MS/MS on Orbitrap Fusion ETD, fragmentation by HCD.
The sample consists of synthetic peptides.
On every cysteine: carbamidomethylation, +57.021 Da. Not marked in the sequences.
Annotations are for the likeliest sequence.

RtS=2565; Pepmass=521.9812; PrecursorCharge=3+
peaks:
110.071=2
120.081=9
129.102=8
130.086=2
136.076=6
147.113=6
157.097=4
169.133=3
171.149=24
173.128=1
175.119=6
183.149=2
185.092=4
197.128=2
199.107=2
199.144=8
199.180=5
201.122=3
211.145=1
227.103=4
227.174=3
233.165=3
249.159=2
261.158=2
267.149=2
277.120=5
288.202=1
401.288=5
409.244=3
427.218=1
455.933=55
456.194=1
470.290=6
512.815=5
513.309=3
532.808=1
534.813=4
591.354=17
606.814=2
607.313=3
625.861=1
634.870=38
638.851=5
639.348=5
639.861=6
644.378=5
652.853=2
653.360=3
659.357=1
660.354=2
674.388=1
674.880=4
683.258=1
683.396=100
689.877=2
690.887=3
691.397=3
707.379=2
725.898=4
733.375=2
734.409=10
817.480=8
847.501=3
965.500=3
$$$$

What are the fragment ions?
157.097 = int. PS-CO; 169.133 = int. VP-CO; 171.149 = a2; 173.128 = int. SL-CO; 175.119 = y1; 185.092 = int. PS; 197.128 = int. VP; 199.144 = b2; 199.180 = int. LI-CO; 201.122 = int. SL; 227.174 = int. LI; 288.202 = y2; 401.288 = y3; 427.218 = int. PSLE; 455.933 = y12+++; 470.290 = y8++; 534.813 = y9++; 591.354 = y10++; 625.861 = y11-H2O++; 634.870 = y11++; 674.388 = y12-H2O++; 674.880 = y12-NH3++; 683.396 = y12++

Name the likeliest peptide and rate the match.
1. VVPSLELGPRDLIR	near certain